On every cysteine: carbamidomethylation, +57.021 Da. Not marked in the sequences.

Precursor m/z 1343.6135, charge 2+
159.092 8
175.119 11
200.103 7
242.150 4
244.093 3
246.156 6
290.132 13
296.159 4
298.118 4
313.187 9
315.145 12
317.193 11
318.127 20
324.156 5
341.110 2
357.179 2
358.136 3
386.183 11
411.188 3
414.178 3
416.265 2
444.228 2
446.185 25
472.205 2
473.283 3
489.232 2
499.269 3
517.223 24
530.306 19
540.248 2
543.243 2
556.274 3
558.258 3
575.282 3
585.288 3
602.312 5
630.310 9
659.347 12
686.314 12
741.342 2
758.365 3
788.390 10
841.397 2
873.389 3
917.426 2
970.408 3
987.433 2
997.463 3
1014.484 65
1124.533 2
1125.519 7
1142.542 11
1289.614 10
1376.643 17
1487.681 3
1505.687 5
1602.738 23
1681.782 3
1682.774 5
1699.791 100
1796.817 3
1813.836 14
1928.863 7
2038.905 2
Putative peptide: MWQALQDNPPESFQPEEEGGVAAR
Confidence in the match: 0.99
Mods: none; Elemental formula: C116H172N32O40S; Share of listed intensity explained: 94%; Bond coverage: 22 of 23; Measured neutral mass: 2685.212 Da
Assigned peaks: y16 1699.791, y10 1014.484, b3 446.185, b4 517.223, y15 1602.738, b2 318.127, y6 530.306, y13 1376.643, y17 1813.836, a2 290.132, int(WQ) 315.145, int(PPESFQ) 686.314, y7 659.347, y11 1142.542, y3 317.193, y1 175.119, int(WQA) 386.183, y12 1289.614, y8 788.390, int(QAL) 313.187, b5 630.310, imm(W) 159.092, y11-NH3 1125.519, y18 1928.863, int(QA) 200.103, y2 246.156, int(PPE) 324.156, y16-NH3 1682.774, y14 1505.687, a5 602.312, int(LQ) 242.150, b8-NH3 970.408, int(WQAL) 499.269, y5 473.283, y16-H2O 1681.782, y17-NH3 1796.817, int(PPES) 411.188, int(PPESF) 558.258, b7 873.389, int(QDN) 358.136, y14-H2O 1487.681, int(QD) 244.093, y10-NH3 997.463, b6 758.365, int(LQD) 357.179, b8 987.433, y19-H2O 2038.905, y11-H2O 1124.533, y9 917.426, y16-H2O²⁺ 841.397, y4 416.265, b6-NH3 741.342

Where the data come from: The study's record names Spodoptera frugiperda and Trichoplusia ni. Experimental condition: strain: Sf21; material: cells; extract: tryptic peptides, high pH reversed-phase prefractionated; method: MaxQuant Andromeda peak list, HCD FTMS. Protease: trypsin. Fragment peaks have been charge-reduced to 1+ wherever their charge could be determined.